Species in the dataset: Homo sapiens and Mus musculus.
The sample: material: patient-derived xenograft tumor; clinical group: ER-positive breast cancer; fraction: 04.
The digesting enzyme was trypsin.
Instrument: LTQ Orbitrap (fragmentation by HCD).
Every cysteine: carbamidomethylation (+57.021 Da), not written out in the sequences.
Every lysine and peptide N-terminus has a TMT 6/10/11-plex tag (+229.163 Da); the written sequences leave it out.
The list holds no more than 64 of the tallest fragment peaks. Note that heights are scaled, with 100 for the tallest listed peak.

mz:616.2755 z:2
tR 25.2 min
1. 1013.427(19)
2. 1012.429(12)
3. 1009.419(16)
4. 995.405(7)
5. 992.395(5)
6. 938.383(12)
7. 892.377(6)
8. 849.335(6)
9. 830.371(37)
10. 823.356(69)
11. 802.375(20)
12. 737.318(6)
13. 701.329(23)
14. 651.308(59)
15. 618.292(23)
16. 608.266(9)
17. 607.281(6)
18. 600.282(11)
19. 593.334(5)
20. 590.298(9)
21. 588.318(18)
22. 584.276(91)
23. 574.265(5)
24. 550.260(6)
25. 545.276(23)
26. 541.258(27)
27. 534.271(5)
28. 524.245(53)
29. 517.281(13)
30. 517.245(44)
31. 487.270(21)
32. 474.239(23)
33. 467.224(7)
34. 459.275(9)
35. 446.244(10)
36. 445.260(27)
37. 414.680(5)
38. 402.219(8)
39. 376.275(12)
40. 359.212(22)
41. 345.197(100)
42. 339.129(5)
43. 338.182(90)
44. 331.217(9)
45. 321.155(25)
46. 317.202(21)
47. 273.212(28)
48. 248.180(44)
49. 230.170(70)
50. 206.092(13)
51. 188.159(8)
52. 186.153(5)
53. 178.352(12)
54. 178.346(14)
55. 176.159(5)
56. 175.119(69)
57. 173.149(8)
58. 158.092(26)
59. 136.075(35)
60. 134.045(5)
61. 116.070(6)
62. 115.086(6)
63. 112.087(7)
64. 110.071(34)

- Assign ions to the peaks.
  y1 +R at 175.119, y2 +Y at 338.182, y3 +E at 467.224, b1 +N[+0.9840] at 345.197, b2 +G at 402.219, b3 +D at 517.245, b4 +T at 618.292, y1-NH3 at 158.092, y2-NH3 at 321.155, y4-CH4SO at 550.260, y5-CH4SO at 651.308, y7-CH4SO at 823.356, b4-H2O at 600.282, b5-CH4SO at 701.329, b6-CH4SO at 830.371, a1 at 317.202, a4 at 590.298, p-CH4SO++ at 584.276, immonium R-NH3 at 112.087, immonium Y at 136.075, whole tag at 230.170

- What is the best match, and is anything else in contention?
  N[+0.9840]GDTM[+15.9949]EYR, very strong, 99%

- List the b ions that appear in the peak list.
  b1, b2, b3 and b4.

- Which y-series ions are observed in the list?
  y1, y2 and y3.